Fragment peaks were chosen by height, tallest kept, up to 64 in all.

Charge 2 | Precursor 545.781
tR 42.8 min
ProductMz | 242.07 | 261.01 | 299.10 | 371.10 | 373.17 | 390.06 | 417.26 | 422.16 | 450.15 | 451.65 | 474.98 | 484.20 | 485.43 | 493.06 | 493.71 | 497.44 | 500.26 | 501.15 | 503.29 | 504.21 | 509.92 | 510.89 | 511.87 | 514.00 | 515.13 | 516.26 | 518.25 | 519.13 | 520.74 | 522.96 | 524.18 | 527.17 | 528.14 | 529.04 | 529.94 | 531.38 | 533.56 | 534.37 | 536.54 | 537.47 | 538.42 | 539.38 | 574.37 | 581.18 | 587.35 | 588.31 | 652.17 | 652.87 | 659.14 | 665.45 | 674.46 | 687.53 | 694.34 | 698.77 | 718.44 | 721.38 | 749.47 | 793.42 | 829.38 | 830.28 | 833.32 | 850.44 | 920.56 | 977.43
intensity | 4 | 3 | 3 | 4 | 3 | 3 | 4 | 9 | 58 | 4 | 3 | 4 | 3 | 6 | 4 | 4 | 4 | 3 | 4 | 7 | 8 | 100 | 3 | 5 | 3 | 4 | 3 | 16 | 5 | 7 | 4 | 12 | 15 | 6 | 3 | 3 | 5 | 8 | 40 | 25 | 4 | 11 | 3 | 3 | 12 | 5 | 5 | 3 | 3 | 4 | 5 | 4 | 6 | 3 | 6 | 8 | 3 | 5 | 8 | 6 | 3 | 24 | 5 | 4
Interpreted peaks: 417.26 y3+ +LER, 516.26 y4+ +V, 587.35 y5+ +A, 718.44 y6+ +M, 833.32 y7+ +D, 920.56 y8+ +S, 977.43 y9+ +G, 373.17 b4+, 504.21 b5+ +M, 674.46 b7+ +AV, 536.54 p-H2O++, 588.31 y5+ isotope
ID: IGSDMAVLER
Est. probability: 99%
Chemical formula: C45H79N13O16S; Theoretical neutral mass: 1089.5488 Da; Explained intensity: 18%; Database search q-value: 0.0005

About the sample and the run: Digestion: trypsin. Ion dissociation was performed by CID. Fragment m/z values are accurate only to about 0.5.